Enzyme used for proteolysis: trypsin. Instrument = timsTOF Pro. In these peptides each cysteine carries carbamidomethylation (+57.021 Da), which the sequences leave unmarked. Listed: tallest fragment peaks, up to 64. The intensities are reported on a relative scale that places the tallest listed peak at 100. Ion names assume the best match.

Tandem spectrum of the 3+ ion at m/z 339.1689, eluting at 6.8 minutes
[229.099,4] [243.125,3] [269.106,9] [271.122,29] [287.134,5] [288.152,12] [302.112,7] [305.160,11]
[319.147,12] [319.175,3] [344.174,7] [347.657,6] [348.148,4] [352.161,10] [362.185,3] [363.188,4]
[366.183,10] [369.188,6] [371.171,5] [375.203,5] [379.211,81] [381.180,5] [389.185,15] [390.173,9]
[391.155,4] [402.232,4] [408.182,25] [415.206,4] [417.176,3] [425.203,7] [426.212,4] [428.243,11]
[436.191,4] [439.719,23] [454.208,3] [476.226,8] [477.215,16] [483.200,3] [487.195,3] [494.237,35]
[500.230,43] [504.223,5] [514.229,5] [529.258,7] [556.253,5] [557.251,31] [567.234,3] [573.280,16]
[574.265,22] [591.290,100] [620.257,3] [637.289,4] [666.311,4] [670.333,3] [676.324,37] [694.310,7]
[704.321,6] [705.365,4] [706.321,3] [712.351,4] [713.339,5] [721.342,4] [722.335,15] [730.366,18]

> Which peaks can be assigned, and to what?
y3+ 379.211, y4+ 494.237, y5+ 591.290, y7++ 439.719, b2+ 269.106, b5+ 637.289, b5++ 319.147, b6+ 694.310, b6++ 347.657, y2-NH3+ 305.160, y3-NH3+ 362.185, y4-H2O+ 476.226, y4-NH3+ 477.215, y5-H2O+ 573.280, y5-NH3+ 574.265, y6-NH3+ 730.366, b3-NH3+ 408.182, b5-NH3+ 620.257, a6+ 666.311, int(RPD) 369.188, int(PDGF) 417.176, int(RPDG) 426.212, int(MRPD) 500.230

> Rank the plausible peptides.
HMRPDGFR (secure)

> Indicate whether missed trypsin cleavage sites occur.
Missed sites: 0.

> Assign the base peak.
m/z 591.290: y5+, the last 5 residues (PDGFR), charge 1+.